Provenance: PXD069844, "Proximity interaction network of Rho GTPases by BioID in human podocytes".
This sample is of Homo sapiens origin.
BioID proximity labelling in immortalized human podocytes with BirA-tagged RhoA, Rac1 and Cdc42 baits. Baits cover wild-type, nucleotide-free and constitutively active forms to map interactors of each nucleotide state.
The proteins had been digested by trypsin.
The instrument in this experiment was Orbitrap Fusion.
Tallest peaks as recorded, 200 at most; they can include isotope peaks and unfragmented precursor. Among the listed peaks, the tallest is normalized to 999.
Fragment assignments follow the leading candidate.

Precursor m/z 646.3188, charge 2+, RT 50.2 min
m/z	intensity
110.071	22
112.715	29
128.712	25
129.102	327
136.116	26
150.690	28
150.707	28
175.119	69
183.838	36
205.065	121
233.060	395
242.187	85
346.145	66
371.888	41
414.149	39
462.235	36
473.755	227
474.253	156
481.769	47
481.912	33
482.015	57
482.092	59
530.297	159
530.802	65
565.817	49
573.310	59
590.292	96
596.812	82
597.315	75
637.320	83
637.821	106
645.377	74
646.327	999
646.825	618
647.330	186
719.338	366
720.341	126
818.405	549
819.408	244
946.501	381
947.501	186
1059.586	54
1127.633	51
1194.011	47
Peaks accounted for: y1 = 175.119, y4 = 462.235, y5 = 590.292, y6 = 719.338, y7 = 818.405, y8 = 946.501, y8^2+ = 473.755, y9 = 1059.586, y9^2+ = 530.297, y10^2+ = 565.817, b2 = 233.060, b3 = 346.145, b5 = 573.310, a2 = 205.065, precursor-H2O^2+ = 637.320, precursor^2+ = 646.327, internal-IK = 242.187, y8^2+ iso1 = 474.253, y9^2+ iso1 = 530.802, precursor-H2O^2+ iso1 = 637.821, precursor^2+ iso1 = 646.825, precursor^2+ iso2 = 647.330, y6 iso1 = 720.341, y7 iso1 = 819.408, y8 iso1 = 947.501
Sequences that fit:
* C(+58.01)AIKVEQSAER [almost certain, 99%]
Theoretical neutral mass: 1290.6238 Da
Precursor mass error: -0.6 ppm
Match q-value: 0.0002
Measured neutral mass: 1290.623 Da